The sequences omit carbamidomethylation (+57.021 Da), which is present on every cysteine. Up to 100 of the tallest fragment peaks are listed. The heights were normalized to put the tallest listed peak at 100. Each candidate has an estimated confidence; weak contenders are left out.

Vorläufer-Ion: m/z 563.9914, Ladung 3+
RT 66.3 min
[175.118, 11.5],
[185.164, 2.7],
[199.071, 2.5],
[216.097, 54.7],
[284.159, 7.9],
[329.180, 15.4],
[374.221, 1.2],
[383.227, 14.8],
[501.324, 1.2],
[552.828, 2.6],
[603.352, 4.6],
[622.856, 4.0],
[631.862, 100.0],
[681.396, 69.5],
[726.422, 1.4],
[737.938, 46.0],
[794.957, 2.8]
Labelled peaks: 175.118 -> y1; 501.324 -> y4; 552.828 -> y9++; 603.352 -> y10++; 631.862 -> y11++; 681.396 -> y12++; 737.938 -> y13++; 794.957 -> y14++; 216.097 -> b2; 329.180 -> b3; 726.422 -> y6-NH3; 622.856 -> y11-H2O++; 199.071 -> b2-NH3
Possible identities:
  TNLVGTFTLLEAVRR (99%)
Formula: C75H128N22O22
Intensity explained: 92%
Precursor neutral mass: 1688.952 Da
Residues whose order the peaks leave open: F7-E11, A12-R14

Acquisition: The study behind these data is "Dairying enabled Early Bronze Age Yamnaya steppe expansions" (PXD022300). Sample details: organism: Homo sapiens; material: dental calculus (ancient). Protease: trypsin. Mass spectrometer used: Q Exactive HF.